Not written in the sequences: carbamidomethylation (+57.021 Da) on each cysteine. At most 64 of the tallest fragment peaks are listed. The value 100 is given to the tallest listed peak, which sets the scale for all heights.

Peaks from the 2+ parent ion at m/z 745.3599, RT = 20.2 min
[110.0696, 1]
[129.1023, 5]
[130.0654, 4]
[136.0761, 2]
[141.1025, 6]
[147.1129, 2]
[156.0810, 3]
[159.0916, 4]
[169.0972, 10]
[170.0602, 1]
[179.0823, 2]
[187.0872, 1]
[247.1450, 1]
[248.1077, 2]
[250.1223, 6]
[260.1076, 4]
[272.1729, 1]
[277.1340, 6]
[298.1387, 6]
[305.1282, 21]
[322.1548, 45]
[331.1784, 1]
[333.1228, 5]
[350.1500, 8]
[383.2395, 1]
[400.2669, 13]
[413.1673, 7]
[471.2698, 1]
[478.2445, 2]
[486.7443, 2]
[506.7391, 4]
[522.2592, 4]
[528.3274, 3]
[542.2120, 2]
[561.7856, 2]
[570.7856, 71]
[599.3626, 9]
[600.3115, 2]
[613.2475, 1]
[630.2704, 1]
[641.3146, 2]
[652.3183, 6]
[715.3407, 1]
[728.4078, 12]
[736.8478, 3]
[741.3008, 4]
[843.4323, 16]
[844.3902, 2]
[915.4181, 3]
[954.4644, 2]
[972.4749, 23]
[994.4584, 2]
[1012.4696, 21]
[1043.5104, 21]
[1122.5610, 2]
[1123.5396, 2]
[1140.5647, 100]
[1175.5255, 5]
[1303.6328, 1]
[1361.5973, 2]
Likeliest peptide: WYPAEDEAQPRK (very high)
Molecular formula: C67H96N18O21
Error: +3.7 ppm
Share of listed intensity explained: 78%
Bonds covered: 10 of 11
Taxon: Sordaria macrospora
Order taken from the database: P10-R11
Marked peaks:
ion	m/z
y1	147.1129
y3	400.2669
y4	528.3274
y5	599.3626
y6	728.4078
y7	843.4323
y8	972.4749
y8(2+)	486.7443
y9	1043.5104
y9(2+)	522.2592
y10	1140.5647
y10(2+)	570.7856
y11	1303.6328
y11(2+)	652.3183
b2	350.1500
y1-H2O	129.1023
y3-NH3	383.2395
y8-H2O	954.4644
y10-H2O	1122.5610
y10-NH3	1123.5396
y10-H2O(2+)	561.7856
a2	322.1548
precursor-NH3(2+)	736.8478
PA-CO internal	141.1025
PA internal	169.0972
PAE internal	298.1387
PAED internal	413.1673
PAEDE internal	542.2120
PAEDEA internal	613.2475
imm. Y	136.0761
imm. W	159.0916

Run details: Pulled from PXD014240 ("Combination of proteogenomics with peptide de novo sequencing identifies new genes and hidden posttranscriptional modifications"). Sample origin: Sordaria macrospora. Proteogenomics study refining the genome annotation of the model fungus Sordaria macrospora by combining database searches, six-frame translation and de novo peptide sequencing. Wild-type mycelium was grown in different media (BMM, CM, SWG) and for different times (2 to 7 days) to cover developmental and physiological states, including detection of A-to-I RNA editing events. The sample: strain: R19027 (wild type); genotype: wild type; genome: PRJNA391581; material: mycelium; time: 7 days; medium: BMM liquid medium; method: trypsin digestion, pH 8. Protein cleavage by trypsin.